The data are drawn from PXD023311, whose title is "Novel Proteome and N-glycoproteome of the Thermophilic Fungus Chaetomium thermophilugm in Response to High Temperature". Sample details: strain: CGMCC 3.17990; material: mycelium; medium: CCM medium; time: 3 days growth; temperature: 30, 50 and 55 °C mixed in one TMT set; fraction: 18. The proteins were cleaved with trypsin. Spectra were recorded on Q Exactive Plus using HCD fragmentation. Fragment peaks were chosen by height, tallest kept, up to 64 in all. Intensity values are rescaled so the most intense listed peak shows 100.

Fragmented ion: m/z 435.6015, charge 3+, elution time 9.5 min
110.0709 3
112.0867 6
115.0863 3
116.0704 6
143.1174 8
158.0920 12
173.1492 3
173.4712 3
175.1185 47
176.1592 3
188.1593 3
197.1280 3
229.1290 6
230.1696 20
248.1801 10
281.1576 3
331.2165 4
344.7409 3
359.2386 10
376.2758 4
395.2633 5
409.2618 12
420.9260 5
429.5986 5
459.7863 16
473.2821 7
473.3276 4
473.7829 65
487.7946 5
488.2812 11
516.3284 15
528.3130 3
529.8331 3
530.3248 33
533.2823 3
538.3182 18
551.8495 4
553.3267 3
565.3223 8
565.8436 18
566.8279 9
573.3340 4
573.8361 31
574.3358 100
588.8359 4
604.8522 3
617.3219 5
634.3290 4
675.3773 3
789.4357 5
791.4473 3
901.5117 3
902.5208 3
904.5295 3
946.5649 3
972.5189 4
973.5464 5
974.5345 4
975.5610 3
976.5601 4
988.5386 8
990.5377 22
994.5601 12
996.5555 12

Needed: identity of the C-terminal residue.
R (arginine).

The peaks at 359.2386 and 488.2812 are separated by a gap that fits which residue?
Observed 129.0426, residue mass 129.0426, matched to glutamate (E).

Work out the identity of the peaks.
y1 at 175.12; y3 at 359.24; y4 at 488.28; y5 at 617.32; y6++ at 487.79; b1 at 331.22; b2++ at 344.74; b3++ at 409.26; b4 at 946.56; b4++ at 473.78; b5++ at 530.32; b6++ at 565.84; y1-NH3 at 158.09; y2-NH3 at 229.13; p-H2O+++ at 429.60; immonium R-NH3 at 112.09; tag ion at 230.17

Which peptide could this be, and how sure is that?
[+229.1629]-TK[+229.1629]EELAR [99%]

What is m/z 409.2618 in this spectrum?
At m/z 409.2618 the ion is b3++, which denotes the first 3 residues (TKE), charge 2+.

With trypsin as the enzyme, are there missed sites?
Missed cleavage count: 1; located after K2.

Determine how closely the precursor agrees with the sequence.
Error in ppm: -3.0 (calculated m/z 435.6028).